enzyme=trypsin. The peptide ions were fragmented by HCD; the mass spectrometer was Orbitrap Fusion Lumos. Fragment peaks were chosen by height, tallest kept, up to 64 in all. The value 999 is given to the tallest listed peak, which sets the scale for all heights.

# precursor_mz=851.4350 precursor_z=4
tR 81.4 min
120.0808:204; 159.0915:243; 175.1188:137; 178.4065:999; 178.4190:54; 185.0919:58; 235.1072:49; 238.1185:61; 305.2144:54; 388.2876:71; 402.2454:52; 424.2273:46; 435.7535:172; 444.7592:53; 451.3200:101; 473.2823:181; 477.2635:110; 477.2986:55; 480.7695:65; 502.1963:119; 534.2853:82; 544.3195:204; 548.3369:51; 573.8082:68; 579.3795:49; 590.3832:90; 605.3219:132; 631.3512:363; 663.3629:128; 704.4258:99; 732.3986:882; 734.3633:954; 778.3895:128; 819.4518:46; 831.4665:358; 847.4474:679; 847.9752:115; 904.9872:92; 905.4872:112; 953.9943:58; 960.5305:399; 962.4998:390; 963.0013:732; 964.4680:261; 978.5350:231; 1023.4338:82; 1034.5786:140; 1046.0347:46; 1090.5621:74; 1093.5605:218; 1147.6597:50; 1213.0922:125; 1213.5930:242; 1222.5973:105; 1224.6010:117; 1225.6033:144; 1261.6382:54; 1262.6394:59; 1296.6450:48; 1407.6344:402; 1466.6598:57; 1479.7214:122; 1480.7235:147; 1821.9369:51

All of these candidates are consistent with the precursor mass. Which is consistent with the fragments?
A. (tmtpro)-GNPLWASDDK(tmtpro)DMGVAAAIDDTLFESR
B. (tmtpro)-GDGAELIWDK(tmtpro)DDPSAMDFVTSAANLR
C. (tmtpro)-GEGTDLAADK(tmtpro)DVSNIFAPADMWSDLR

B fits best. Counting the matched b and y ions gives 1 for A, 21 for B and 1 for C.

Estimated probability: 0.99
Identified fragments: 734.3633: b5, 732.3986: y7, 963.0013: b12++ iso1, 847.4474: b6, 960.5305: b7, 962.4998: b12++, 631.3512: y6, 831.4665: y8, 159.0915: immonium W, 1213.5930: y19-NH3++, 978.5350: y9, 1093.5605: y10, 120.0808: immonium F, 544.3195: y5, 473.2823: y4, 1480.7235: y14 iso1, 1225.6033: y11 iso1, 175.1188: y1, 605.3219: b4, 778.3895: internal DK(tmtpro)DD, 663.3629: internal DK(tmtpro)D, 1213.0922: b17++, 1479.7214: y14, 502.1963: internal PSAMD, 1224.6010: y11, 905.4872: b11++ iso1, 477.2635: b2, 904.9872: b11++, 534.2853: b3, 480.7695: y9-H2O++, 1262.6394: b9 iso1, 185.0919: internal PS, 953.9943: b12-NH3++, 1261.6382: b9, 305.2144: tag ion, 402.2454: y3, 548.3369: internal DK(tmtpro), 819.4518: a6, 1046.0347: b14-NH3++